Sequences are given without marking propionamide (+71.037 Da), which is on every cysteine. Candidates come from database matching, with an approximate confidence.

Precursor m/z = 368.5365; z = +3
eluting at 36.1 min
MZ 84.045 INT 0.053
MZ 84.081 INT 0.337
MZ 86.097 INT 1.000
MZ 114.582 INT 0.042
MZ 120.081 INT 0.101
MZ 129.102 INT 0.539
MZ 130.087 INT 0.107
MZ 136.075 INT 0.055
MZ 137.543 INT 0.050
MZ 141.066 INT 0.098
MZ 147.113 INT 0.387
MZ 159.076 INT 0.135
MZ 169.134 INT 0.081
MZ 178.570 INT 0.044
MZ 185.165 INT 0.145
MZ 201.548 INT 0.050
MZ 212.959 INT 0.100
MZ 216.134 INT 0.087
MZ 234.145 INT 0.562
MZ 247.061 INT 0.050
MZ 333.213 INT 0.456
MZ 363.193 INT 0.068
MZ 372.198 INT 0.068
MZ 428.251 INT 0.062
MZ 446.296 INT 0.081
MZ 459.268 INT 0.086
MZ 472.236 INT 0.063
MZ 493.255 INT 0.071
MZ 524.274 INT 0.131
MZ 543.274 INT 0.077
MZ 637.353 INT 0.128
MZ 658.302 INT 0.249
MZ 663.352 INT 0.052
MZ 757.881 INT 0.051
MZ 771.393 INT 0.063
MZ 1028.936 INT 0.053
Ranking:
1) GEKLDDLVSK | very strong, 99%
PTMs: none; Chemical formula: C47H82N12O18; Mass error: +0.6 ppm; Explained intensity: 75%; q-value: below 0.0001; Protein match: Synaptobrevin homolog YKT6 (YKT6, Q3T000); Position in protein: 164-173; Protein's organism: Bos taurus; Stretches of unproven order: G1-E2, K3-L4
Assigned peaks: y1 = 147.113, y2 = 234.145, y3 = 333.213, y4 = 446.296, y8++ = 459.268, b4 = 428.251, b5 = 543.274, b6 = 658.302, b7 = 771.393, y1-H2O = 129.102, y1-NH3 = 130.087, y2-H2O = 216.134, a2 = 159.076, internal KLDD = 472.236, immonium E-H2O = 84.045, immonium K-NH3 = 84.081, immonium L/I = 86.097

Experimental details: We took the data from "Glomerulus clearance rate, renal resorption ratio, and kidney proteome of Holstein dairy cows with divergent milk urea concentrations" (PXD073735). The sample was obtained from Bos taurus. Proteins were cut into peptides with trypsin. MS/MS acquired on Q Exactive HF.